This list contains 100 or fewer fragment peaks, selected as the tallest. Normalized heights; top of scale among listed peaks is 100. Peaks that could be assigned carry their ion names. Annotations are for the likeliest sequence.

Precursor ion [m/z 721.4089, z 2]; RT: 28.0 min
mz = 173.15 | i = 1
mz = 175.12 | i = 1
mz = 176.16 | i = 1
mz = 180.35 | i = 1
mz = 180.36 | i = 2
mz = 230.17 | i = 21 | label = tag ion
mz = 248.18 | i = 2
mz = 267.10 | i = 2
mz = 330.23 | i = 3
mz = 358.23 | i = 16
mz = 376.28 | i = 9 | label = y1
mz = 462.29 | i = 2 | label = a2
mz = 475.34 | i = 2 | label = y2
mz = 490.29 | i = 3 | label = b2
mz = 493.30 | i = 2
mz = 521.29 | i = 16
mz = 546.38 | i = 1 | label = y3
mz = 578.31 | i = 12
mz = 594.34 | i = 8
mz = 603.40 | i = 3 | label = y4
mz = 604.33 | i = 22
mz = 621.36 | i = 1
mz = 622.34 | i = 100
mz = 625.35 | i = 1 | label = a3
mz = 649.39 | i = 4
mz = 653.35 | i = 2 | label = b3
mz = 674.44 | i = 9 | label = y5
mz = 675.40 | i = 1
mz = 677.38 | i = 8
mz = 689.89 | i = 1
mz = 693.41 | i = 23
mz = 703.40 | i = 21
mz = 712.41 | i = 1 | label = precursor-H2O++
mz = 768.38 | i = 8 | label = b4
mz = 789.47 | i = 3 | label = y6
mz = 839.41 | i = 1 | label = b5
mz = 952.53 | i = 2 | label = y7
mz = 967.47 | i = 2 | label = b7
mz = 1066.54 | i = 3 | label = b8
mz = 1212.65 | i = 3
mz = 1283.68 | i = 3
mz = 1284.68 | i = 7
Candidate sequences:
- (+229.16)-PYYDAGAVK(+229.16): 0.99
Chemical formula: C62[13C]8H106N12[15N]2O18
Calculated mass: 1440.8019 Da
Precursor error: +1.0 ppm
Matched intensity: 22%
Bond coverage: 7 of 8
Residues whose order the peaks leave open: P1-Y2

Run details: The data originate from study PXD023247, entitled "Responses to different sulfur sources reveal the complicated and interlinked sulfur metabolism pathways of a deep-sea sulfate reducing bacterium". The sample originates from Oceanidesulfovibrio marinus. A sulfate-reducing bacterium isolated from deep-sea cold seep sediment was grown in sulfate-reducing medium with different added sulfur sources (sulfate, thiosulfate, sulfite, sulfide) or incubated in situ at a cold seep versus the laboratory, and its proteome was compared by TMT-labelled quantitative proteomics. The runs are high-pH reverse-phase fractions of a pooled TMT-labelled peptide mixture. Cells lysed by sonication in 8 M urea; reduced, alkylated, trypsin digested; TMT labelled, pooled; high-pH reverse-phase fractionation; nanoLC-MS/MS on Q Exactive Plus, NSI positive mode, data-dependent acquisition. Recorded for this sample: run type: fraction series; strain: CS1; material: cells. Digest: trypsin. Data were collected with HCD fragmentation on Q Exactive Plus.